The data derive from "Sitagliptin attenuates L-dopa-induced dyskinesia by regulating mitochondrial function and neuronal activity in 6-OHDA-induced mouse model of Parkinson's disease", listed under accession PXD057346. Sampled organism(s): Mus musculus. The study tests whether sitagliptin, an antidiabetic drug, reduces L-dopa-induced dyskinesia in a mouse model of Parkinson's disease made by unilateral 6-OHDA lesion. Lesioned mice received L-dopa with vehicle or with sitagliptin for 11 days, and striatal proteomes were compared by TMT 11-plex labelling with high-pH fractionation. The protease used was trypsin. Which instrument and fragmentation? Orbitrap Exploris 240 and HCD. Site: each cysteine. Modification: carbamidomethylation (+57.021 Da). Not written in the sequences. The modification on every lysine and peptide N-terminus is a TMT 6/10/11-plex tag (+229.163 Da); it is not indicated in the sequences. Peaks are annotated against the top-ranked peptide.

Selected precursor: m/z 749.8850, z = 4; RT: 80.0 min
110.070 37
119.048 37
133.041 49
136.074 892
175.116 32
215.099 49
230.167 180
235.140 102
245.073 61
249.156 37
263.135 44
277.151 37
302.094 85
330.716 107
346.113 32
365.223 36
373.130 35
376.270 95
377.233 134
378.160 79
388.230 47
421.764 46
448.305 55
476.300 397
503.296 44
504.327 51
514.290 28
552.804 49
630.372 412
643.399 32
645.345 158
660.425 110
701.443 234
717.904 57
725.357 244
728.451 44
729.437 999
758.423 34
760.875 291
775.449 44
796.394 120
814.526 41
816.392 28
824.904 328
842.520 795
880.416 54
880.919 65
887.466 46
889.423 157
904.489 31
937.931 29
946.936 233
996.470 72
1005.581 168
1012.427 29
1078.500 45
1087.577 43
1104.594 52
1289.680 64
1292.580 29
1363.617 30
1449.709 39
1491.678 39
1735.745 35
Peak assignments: y1 +K 376.27; y2 +Q 504.33; y3 +R 660.43; y3 2+ 330.72; y4 +D 775.45; y4 2+ 388.23; y5 +E 904.49; y7 +SL 1104.59; y7 2+ 552.80; y9 +GQ 1289.68; y9 2+ 645.35; y10 +C 1449.71; y10 2+ 725.36; y11 2+ +A 760.88; y12 2+ +A 796.39; y13 2+ +G 824.90; y14 2+ +E 889.42; y15 2+ +D 946.94; y16 2+ +V 996.47; b1 +F 377.23; b2 +V 476.30; b4 +PG 630.37; b5 +V 729.44; b6 +I 842.52; b7 +Y 1005.58; y3-NH3 643.40; y4-NH3 758.42; y5-NH3 887.47; y7-NH3 1087.58; y13-NH3 2+ 816.39; y14-H2O 2+ 880.42; y14-NH3 2+ 880.92; y15-H2O 2+ 937.93; a2 448.31; a5 701.44; a6 814.53; internal VD 215.10; internal YV-CO 235.14; internal DE 245.07; internal IY-CO 249.16; internal YV 263.14; internal IY 277.15; internal DEG 302.09; internal CGQ 346.11; internal DEGA 373.13; internal YVD 378.16; imm(C(cam)) 133.04; imm(Y) 136.07; intact tag 230.17
ID: FVPGVIYVDEGAACGQSLEDRQK
Conf.: secure
PTMs: only the fixed ones
Elemental formula: C126[13C]8H212N32[15N]2O41S
Monoisotopic mass: 2995.5479 Da
Explained intensity: 93%
Bonds covered: 19 of 22
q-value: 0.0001
From protein: Cytoplasmic tRNA 2-thiolation protein 2 (Ctu2, Q3U308)
Position in protein: 106-128
Protein's organism: Mus musculus
Measured neutral mass: 2995.511 Da